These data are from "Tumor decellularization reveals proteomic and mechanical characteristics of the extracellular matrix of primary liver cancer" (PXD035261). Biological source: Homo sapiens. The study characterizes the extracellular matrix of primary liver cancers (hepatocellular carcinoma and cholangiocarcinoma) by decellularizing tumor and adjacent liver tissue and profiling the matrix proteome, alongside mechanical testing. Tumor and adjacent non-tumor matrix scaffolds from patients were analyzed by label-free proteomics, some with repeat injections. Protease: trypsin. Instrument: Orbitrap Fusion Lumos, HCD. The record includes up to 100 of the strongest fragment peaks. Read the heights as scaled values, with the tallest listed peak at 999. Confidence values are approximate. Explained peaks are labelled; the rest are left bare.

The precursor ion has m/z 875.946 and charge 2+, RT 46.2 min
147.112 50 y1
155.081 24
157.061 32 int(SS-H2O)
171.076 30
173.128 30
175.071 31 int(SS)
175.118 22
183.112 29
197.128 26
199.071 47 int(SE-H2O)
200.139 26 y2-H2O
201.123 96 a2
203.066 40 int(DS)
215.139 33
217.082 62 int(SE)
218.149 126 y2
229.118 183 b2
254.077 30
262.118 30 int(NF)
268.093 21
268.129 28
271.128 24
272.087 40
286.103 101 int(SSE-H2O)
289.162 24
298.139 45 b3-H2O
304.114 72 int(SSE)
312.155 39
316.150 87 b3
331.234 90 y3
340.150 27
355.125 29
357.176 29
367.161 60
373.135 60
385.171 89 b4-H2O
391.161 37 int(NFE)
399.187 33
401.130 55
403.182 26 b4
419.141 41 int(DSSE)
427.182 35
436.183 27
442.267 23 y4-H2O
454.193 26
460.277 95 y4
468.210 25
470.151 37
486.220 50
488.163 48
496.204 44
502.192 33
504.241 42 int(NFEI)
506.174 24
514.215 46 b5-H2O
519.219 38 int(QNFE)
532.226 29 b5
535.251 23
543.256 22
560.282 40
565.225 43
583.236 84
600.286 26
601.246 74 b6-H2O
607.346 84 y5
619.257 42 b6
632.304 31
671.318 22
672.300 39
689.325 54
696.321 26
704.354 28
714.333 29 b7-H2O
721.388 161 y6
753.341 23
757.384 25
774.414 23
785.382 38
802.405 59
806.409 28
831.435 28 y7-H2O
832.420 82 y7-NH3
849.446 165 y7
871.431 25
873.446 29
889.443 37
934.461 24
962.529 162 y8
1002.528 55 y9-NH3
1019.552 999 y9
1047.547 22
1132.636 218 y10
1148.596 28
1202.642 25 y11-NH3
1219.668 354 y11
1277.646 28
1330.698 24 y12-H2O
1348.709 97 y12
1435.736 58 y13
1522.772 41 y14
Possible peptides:
#1 LDSSESIGLQNFEIAK, probability 0.99
Mods: none; Theoretical neutral mass: 1749.8785 Da; Protein match: Collagen alpha-1(VI) chain (COL6A1, P12109); Species: Homo sapiens; Measured neutral mass: 1749.877 Da; Specificity: one end was not made by the enzyme